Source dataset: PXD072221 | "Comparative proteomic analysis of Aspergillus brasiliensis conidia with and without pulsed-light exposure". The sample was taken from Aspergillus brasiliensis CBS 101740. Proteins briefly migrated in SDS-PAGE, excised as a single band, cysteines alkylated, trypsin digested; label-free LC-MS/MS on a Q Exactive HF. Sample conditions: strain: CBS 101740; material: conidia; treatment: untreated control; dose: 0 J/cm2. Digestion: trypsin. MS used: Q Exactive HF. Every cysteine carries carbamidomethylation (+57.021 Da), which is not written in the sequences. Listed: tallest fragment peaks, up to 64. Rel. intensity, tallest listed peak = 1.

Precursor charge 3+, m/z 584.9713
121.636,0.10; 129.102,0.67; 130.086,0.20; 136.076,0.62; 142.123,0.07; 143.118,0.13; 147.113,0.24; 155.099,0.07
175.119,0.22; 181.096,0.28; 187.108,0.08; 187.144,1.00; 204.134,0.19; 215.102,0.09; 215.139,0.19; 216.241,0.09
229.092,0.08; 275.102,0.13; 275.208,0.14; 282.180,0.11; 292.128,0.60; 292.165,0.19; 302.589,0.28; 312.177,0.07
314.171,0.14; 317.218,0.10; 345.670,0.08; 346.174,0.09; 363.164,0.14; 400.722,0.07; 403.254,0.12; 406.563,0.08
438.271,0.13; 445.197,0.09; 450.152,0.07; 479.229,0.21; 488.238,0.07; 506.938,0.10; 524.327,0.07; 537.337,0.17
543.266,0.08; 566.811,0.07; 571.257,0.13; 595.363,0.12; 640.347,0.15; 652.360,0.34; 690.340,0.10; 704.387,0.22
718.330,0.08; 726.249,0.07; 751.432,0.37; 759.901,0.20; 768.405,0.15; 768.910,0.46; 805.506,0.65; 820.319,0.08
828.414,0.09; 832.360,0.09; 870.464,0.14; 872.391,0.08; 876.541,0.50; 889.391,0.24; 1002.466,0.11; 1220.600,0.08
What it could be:
  GGGDRQFNGLVDVYKK (0.99)
Calculated mass: 1751.8955 Da | Share of listed intensity explained: 32% | Bonds covered: 10 of 15 | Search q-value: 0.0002 | Organism: Aspergillus brasiliensis
What each peak is:
129.102	y1-H2O
130.086	y1-NH3
136.076	immonium Y
147.113	y1
275.208	y2
314.171	int(VDV)
438.271	y3
445.197	b9²⁺
537.337	y4
543.266	a6
571.257	b6
652.360	y5
718.330	b7
751.432	y6
832.360	b8
889.391	b9
1002.466	b10